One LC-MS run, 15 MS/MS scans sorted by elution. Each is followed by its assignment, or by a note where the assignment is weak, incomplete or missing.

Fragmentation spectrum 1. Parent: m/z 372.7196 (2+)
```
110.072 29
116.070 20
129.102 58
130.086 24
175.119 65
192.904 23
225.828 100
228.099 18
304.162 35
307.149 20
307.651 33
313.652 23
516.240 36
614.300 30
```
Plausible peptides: none found

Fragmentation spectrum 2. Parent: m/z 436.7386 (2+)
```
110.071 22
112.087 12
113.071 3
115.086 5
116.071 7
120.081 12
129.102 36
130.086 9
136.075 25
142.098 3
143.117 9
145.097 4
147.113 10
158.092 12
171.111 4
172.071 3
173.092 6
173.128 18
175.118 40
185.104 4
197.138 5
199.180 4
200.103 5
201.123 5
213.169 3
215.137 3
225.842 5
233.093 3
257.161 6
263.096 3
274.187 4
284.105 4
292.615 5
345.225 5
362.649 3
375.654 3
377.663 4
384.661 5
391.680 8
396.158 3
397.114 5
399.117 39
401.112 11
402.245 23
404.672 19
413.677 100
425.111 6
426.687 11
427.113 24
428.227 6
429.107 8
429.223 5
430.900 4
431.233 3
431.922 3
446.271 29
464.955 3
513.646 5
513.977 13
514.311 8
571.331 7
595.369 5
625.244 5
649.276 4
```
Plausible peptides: no peptide assigned

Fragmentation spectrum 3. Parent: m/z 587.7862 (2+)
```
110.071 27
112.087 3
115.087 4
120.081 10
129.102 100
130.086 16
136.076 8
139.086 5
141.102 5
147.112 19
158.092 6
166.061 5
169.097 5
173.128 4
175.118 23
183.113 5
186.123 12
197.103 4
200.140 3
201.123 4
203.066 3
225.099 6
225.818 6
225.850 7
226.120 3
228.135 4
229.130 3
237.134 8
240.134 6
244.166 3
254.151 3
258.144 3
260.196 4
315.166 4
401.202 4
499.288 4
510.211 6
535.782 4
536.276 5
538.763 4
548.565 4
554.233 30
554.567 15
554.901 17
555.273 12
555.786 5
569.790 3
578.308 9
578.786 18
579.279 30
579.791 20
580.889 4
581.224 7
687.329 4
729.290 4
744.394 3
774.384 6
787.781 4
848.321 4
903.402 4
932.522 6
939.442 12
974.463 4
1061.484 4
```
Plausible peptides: {"ISAEGGEQVER": "80%"}
Fragment annotation: 175.118 = y1 | 774.384 = y7 | 903.402 = y8 | 974.463 = y9 | 1061.484 = y10 | 201.123 = b2 | 401.202 = b4 | 158.092 = y1-NH3 | 183.113 = b2-H2O | 254.151 = b3-H2O | 173.128 = a2 | 244.166 = a3 | 578.786 = parent-H2O++ | 579.279 = parent-NH3++ | 112.087 = immonium R-NH3

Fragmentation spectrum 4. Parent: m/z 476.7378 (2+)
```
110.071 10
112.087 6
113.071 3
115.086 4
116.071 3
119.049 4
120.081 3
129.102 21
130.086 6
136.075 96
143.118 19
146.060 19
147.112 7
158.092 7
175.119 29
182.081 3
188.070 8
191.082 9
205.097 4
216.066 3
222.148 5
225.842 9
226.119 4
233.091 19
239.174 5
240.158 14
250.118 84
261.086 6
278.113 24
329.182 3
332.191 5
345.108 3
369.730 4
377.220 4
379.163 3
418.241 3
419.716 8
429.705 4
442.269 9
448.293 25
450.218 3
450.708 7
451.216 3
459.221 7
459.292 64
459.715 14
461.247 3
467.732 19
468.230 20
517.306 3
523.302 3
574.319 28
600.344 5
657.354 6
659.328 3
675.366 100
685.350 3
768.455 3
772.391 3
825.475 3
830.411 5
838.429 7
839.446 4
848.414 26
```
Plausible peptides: {"NYKEAEAK": "25%"}
Fragment annotation: 147.112 = y1 | 675.366 = y6 | 838.429 = y7 | 419.716 = y7++ | 278.113 = b2 | 129.102 = y1-H2O | 130.086 = y1-NH3 | 329.182 = y3-H2O | 657.354 = y6-H2O | 261.086 = b2-NH3 | 250.118 = a2 | 467.732 = parent-H2O++ | 468.230 = parent-NH3++ | 136.075 = immonium Y

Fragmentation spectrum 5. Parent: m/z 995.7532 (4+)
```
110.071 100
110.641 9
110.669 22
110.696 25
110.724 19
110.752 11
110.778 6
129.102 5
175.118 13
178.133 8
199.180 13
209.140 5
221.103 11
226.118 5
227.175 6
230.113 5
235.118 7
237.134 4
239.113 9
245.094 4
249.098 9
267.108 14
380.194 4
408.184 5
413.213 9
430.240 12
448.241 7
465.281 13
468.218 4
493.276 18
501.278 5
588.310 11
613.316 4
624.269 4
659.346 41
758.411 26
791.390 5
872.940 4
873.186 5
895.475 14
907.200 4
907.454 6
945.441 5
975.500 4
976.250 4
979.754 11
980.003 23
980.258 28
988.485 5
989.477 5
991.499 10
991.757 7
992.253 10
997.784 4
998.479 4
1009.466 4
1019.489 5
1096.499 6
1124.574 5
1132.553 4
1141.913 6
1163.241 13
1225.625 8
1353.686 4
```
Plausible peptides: {"LIEHPSSSHQM[Oxidation]LSEIRPQAIEQVQTQTHVASAPASR": "90%"}
Backbone bonds with an ion: 13 of 35; Order not shown by the fragments: E3-H4, P5-H9, Q10-V23, Q26-T27, P33-S35
Fragment annotation: 175.118 = y1 | 430.240 = y4 | 501.278 = y5 | 588.310 = y6 | 659.346 = y7 | 758.411 = y8 | 895.475 = y9 | 448.241 = y9++ | 1124.574 = y11 | 1225.625 = y12 | 613.316 = y12++ | 1353.686 = y13 | 1163.241 = y32+++ | 227.175 = b2 | 493.276 = b4 | 988.485 = b9 | 413.213 = y4-NH3 | 199.180 = a2 | 465.281 = a4 | 979.754 = parent-CH4SO++++ | 991.499 = parent-NH3++++ | 209.140 = int(HV-CO) | 221.103 = int(TH-H2O) | 226.118 = int(PQ) | 230.113 = int(QT) | 235.118 = int(HP) | 237.134 = int(HV) | 239.113 = int(TH) | 249.098 = int(EH-H2O) | 267.108 = int(EH) | 380.194 = int(IEH) | 468.218 = int(TQTH) | 624.269 = int(PSSSHQ) | 110.071 = immonium H | 980.003 = parent-CH4SO++++ 13C | 980.258 = parent-CH4SO++++ 13C2 | 991.757 = parent-NH3++++ 13C

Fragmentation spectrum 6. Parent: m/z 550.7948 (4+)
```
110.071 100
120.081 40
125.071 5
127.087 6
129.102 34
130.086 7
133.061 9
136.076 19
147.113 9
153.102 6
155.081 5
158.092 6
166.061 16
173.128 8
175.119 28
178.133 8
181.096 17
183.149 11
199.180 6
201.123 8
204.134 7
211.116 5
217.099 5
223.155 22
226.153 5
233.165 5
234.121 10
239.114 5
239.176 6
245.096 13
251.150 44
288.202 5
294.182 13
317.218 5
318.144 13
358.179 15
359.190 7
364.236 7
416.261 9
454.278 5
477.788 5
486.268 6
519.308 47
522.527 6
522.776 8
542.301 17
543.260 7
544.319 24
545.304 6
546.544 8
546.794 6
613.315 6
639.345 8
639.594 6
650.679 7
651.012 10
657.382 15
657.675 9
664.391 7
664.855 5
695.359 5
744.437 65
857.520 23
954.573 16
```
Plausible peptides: {"LHIFSGAHGPEKDFPLHLGK": "90%"}
Backbone bonds with an ion: 7 of 19; Order not shown by the fragments: F4-L16
Fragment annotation: 147.113 = y1 | 204.134 = y2 | 317.218 = y3 | 454.278 = y4 | 650.679 = y18+++ | 522.527 = y19++++ | 251.150 = b2 | 364.236 = b3 | 129.102 = y1-H2O | 130.086 = y1-NH3 | 223.155 = a2 | 546.544 = parent-NH3++++ | 110.071 = immonium H | 120.081 = immonium F | 522.776 = y19++++ 13C | 546.794 = parent-NH3++++ 13C | 651.012 = y18+++ 13C
Probable co-eluting peptide: M[Oxidation]PISLQQIR [z=2] - 175.119 = y1 | 245.096 = b2 | 288.202 = y2 | 358.179 = b3 | 416.261 = y3 | 544.319 = y4 | 744.437 = y6 | 857.520 = y7 | 954.573 = y8

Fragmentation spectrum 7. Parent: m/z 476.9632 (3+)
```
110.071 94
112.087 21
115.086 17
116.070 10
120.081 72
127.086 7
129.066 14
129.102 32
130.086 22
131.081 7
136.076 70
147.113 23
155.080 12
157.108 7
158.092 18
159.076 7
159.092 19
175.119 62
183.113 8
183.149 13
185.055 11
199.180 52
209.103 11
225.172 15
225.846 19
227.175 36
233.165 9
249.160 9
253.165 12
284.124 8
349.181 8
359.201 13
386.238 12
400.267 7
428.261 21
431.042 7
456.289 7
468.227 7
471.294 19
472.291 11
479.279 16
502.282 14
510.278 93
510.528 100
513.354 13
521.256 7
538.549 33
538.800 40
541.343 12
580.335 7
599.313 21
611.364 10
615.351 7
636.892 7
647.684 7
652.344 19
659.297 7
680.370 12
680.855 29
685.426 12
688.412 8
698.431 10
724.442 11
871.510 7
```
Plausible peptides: {"RLSAIFLRLPSR": "98%"}
Backbone bonds with an ion: 7 of 11; Order not shown by the fragments: L2-A4, L7-R8, P10-S11
Fragment annotation: 175.119 = y1 | 359.201 = y3 | 472.291 = y4 | 636.892 = y11++ | 428.261 = b4 | 541.343 = b5 | 688.412 = b6 | 157.108 = y1-H2O | 158.092 = y1-NH3 | 611.364 = y5-NH3 | 724.442 = y6-NH3 | 871.510 = y7-NH3 | 253.165 = b2-NH3 | 127.086 = b2-NH3++ | 400.267 = a4 | 513.354 = a5 | 112.087 = immonium R-NH3 | 120.081 = immonium F

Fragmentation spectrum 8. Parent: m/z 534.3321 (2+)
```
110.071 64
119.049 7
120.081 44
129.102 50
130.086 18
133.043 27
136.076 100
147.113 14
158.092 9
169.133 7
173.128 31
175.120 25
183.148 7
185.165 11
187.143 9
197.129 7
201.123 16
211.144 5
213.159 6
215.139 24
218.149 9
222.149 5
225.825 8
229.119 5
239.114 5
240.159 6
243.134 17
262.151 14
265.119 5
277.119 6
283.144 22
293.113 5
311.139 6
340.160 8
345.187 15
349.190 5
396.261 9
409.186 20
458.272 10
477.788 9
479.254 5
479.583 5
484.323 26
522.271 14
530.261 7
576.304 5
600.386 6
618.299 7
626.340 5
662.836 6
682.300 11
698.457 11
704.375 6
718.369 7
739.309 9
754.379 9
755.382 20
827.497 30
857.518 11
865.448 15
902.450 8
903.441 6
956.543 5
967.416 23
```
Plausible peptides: {"LPSAVIALQR": "50%"}
Fragment annotation: 175.120 = y1 | 600.386 = y5 | 857.518 = y8 | 477.788 = y9++ | 211.144 = b2 | 158.092 = y1-NH3 | 183.148 = a2

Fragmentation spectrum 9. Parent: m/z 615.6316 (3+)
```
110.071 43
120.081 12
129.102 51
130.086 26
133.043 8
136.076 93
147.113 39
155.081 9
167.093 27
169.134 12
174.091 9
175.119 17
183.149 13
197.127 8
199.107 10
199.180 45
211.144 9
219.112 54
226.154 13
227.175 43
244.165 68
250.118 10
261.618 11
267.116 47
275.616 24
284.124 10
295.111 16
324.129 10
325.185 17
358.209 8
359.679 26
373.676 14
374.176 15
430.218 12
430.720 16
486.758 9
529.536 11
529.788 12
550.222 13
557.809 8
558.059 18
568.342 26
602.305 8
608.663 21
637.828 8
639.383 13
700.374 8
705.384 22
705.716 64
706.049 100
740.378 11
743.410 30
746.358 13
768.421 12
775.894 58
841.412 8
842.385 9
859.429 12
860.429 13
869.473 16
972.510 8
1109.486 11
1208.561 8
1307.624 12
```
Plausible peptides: {"YMAC[Carbamidomethyl]C[Carbamidomethyl]LLYRGDVVPK": "90%"}
Backbone bonds with an ion: 5 of 14; Order not shown by the fragments: C4-V13
Fragment annotation: 147.113 = y1 | 244.165 = y2 | 740.378 = y12++ | 775.894 = y13++ | 841.412 = y14++ | 295.111 = b2 | 129.102 = y1-H2O | 130.086 = y1-NH3 | 226.154 = y2-H2O | 267.116 = a2 | 133.043 = immonium C(cam) | 136.076 = immonium Y

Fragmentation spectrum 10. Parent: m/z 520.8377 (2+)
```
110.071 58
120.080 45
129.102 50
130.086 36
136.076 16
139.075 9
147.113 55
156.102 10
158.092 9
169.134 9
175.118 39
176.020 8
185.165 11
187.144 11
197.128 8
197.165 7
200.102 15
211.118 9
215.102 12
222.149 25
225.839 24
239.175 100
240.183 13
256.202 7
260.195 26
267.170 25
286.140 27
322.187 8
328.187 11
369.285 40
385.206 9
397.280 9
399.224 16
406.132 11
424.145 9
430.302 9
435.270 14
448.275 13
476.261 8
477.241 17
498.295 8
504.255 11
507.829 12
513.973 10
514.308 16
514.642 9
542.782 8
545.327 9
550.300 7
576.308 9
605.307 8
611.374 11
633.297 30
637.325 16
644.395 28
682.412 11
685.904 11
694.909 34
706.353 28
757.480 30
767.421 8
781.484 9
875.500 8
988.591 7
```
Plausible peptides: {"VALISPTVLK": "70%"}
Fragment annotation: 147.113 = y1 | 260.195 = y2 | 644.395 = y6 | 757.480 = y7 | 397.280 = b4 | 682.412 = b7 | 781.484 = b8 | 129.102 = y1-H2O | 130.086 = y1-NH3 | 256.202 = a3 | 369.285 = a4

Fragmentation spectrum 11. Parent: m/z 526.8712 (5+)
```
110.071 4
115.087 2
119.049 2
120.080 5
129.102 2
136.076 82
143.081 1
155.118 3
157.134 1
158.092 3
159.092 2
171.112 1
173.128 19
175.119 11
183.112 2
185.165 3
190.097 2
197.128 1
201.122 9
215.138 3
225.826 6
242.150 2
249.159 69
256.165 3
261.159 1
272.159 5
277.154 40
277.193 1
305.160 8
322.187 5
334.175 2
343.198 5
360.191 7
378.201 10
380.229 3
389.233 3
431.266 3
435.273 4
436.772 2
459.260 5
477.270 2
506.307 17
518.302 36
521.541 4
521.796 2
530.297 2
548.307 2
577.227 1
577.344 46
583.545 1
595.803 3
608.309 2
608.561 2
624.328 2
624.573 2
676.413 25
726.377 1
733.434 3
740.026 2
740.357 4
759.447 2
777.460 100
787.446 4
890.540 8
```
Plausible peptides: no reliable match
Several fragments fit a peptide of similar m/z: YLTVAAIFR [z=2] - 175.119 = y1 | 277.154 = b2 | 322.187 = y2 | 378.201 = b3 | 435.273 = y3 | 477.270 = b4 | 506.307 = y4 | 548.307 = b5 | 577.344 = y5 | 676.413 = y6 | 777.460 = y7 | 890.540 = y8

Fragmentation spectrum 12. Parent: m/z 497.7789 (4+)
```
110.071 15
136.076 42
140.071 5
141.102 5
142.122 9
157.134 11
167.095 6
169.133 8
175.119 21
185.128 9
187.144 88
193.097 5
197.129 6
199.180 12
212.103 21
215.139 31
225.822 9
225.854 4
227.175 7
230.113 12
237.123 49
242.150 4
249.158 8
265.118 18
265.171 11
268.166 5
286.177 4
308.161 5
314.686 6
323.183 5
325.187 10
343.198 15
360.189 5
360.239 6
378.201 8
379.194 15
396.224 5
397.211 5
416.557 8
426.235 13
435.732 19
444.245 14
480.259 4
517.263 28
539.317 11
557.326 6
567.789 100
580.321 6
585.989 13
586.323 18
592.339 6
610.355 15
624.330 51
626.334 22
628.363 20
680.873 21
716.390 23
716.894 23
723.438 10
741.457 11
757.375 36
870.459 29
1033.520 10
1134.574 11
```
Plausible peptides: unidentified

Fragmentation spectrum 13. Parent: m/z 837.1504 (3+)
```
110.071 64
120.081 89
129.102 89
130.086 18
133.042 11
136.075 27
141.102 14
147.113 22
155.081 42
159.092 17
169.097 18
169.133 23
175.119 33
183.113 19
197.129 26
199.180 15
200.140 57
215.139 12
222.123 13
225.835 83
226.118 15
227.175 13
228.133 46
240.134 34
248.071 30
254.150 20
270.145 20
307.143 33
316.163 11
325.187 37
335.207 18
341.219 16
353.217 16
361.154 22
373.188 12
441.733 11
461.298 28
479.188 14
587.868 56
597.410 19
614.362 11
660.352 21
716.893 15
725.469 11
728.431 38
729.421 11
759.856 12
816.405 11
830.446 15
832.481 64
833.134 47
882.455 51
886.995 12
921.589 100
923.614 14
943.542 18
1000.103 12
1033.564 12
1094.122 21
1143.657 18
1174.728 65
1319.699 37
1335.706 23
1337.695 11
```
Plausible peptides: {"SC[Carbamidomethyl]LITFKPGAFIPGVPVQPVLLR": "90%"}
Backbone bonds with an ion: 8 of 22; Order not shown by the fragments: S1-C2, I4-I12, G14-V15, P16-V17, P19-L22
Fragment annotation: 175.119 = y1 | 597.410 = y5 | 725.469 = y6 | 921.589 = y8 | 461.298 = y8++ | 1174.728 = y11 | 587.868 = y11++ | 248.071 = b2 | 361.154 = b3 | 1335.706 = b12 | 716.893 = b13++ | 226.118 = int(PGA) | 254.150 = int(PGV) | 325.187 = int(PVQ) | 353.217 = int(GVPV) | 373.188 = int(PGAF) | 120.081 = immonium F | 133.042 = immonium C(cam)

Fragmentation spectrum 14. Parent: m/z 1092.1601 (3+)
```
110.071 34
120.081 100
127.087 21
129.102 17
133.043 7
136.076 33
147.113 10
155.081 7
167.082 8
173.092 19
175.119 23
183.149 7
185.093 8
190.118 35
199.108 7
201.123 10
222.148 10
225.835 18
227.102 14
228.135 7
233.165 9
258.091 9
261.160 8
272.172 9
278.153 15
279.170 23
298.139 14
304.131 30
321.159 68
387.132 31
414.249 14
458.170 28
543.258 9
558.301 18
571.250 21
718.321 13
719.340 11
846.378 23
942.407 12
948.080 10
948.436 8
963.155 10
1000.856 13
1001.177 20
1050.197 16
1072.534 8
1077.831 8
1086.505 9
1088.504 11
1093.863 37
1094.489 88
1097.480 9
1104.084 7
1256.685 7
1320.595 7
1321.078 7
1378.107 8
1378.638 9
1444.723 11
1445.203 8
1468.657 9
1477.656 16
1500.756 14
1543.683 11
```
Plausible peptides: not identified

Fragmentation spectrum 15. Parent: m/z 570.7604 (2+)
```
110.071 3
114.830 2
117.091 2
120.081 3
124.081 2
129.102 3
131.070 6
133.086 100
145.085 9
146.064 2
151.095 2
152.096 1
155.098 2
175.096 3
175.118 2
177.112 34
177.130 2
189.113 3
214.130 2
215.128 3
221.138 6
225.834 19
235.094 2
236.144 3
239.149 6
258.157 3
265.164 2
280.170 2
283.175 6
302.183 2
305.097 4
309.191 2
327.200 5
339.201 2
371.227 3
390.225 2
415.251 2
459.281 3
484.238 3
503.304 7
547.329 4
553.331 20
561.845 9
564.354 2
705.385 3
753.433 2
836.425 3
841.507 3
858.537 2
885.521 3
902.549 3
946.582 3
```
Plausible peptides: unknown

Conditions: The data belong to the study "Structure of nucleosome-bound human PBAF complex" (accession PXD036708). The analysed material came from Homo sapiens. Structural study of the recombinant 13-subunit human PBAF chromatin remodeling complex bound to an in vitro acetylated nucleosome in the ADP-BeF3 state. Cross-linking mass spectrometry of the PBAF-nucleosome complex supported cryo-EM model building; the three runs are repeat injections of one cross-linked sample. Recorded for this sample: strain: Expi293F; material: purified recombinant PBAF complex bound to acetylated nucleosome; treatment: DSS cross-linking with ADP-BeF3. Digestion: trypsin. Instrument: Q Exactive (fragmentation by HCD).